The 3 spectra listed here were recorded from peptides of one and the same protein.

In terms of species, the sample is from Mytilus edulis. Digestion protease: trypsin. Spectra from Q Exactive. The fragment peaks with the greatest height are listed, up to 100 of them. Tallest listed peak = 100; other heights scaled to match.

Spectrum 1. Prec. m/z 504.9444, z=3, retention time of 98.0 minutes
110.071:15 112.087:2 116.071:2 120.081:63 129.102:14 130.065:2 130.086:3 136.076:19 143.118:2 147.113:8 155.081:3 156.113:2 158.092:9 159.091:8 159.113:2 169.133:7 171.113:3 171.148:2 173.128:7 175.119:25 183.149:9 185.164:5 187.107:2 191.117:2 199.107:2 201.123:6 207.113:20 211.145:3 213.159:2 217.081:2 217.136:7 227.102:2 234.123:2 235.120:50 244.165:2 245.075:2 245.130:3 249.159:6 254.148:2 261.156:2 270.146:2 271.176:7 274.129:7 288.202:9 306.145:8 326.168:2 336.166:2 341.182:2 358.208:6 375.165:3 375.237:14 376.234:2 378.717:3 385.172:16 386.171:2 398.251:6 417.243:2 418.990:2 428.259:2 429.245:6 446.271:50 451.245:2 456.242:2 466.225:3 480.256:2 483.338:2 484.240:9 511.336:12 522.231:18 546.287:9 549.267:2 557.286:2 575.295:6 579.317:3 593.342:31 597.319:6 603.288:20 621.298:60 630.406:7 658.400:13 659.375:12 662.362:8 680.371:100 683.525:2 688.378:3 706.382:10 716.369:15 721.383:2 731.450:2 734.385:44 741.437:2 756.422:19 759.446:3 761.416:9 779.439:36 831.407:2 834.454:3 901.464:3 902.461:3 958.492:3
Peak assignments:
110.071 immonium H
112.087 immonium R-NH3
120.081 immonium F
158.092 y1-NH3
159.113 int VS-CO
171.113 int PT-CO
173.128 int SL-CO
175.119 y1
185.164 int VL-CO
187.107 int VS
199.107 int PT
201.123 int SL
213.159 int VL
235.120 b2
270.146 int PTA
271.176 y2-NH3
288.202 y2
306.145 int SFA
336.166 b3
358.208 y3-NH3
375.237 y3
385.172 int PTAD
428.259 y4-H2O
429.245 y4-NH3
446.271 y4
484.240 int PTADV
522.231 b5
593.342 y5
603.288 b6-H2O
621.298 b6
662.362 y6-H2O
680.371 y6
688.378 y13^2
716.369 b7-H2O
734.385 b7
779.439 y7
902.461 b9-H2O
Peptide: HPTADVLVSFASLR (almost certain, 99%)

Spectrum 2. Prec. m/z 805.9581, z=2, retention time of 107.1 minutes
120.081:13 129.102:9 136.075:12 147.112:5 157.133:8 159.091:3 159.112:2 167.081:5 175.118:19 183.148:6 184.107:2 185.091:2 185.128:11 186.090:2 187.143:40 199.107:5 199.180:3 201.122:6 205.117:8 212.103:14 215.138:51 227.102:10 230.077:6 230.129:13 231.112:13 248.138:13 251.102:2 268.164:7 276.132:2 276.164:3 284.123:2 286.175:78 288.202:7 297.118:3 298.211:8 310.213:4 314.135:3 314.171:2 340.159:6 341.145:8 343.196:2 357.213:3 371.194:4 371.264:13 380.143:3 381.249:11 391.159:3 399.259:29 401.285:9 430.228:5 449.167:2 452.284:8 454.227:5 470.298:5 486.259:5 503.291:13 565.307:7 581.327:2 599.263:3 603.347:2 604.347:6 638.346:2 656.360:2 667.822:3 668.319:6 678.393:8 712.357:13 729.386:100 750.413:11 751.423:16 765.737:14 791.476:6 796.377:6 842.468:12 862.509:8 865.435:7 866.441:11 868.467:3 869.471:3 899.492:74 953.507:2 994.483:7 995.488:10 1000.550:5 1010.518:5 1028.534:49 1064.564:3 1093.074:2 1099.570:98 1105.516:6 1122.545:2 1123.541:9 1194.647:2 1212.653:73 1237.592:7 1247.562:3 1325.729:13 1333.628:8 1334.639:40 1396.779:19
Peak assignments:
157.133 int IA-CO
175.118 y1
185.128 int IA
187.143 a2
199.107 int PE-CO
215.138 b2
227.102 int PE
268.164 b3-H2O
276.164 y2
286.175 b3
298.211 int IAI
314.171 int IAE
341.145 int PEN
371.194 int IAEG
371.264 a4
381.249 b4-H2O
399.259 b4
454.227 int IPEN
503.291 y4
712.357 y6-NH3
729.386 y6
842.468 y7
899.492 y8
1010.518 y9-H2O
1028.534 y9
1099.570 y10
1194.647 y11-H2O
1212.653 y11
1325.729 y12
1396.779 y13
Peptide: TIAIIAEGIPENLTR (almost certain, 99%)
Looks chimeric with: QFPNQEDFSDIIR [z=2] - b2 276.132, y2 288.202, y3 401.285, y5 603.347, y6 750.413, y7 865.435, y8 994.483, y9 1122.545, y11 1333.628

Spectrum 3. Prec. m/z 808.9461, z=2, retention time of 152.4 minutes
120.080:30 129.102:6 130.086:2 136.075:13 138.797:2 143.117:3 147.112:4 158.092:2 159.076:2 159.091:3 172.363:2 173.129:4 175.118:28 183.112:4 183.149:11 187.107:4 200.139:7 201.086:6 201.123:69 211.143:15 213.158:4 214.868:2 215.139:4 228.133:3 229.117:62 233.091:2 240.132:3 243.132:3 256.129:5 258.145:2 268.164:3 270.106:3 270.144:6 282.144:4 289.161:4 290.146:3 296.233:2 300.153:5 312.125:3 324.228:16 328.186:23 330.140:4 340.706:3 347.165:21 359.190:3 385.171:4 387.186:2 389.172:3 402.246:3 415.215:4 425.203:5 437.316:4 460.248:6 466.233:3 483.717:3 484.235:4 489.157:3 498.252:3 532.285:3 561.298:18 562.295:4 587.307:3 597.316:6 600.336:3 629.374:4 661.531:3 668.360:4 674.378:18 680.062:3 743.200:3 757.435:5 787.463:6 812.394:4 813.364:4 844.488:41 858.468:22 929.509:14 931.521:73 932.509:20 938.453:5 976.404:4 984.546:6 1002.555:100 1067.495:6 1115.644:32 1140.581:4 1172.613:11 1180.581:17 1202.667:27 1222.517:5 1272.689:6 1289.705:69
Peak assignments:
158.092 y1-NH3
159.076 int AS
175.118 y1
187.107 int VS
201.123 a2
213.158 int LV
215.139 int LT
229.117 b2
240.132 int SGL-H2O
258.145 int SGL
290.146 y2
328.186 b3
330.140 y3-NH3
347.165 y3
359.190 int SSLA
387.186 int TIGD
415.215 b4
460.248 y4
484.235 b5-H2O
561.298 y5
597.316 b6-H2O
668.360 b7-H2O
674.378 y6
787.463 y7
844.488 y8
931.521 y9
984.546 y10-H2O
1002.555 y10
1115.644 y11
1202.667 y12
1272.689 y13-NH3
1289.705 y13
Peptide: DLVSSLASGLLTIGDR (almost certain, 99%)

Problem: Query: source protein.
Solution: ATP citrate synthase (MEDL_46335, A0A8S3TIU1).

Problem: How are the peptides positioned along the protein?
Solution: HPTADVLVSFASLR (639-652), TIAIIAEGIPENLTR (669-683), DLVSSLASGLLTIGDR (995-1010).

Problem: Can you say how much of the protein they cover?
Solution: They cover 4% of the protein, 45 of its 1161 residues.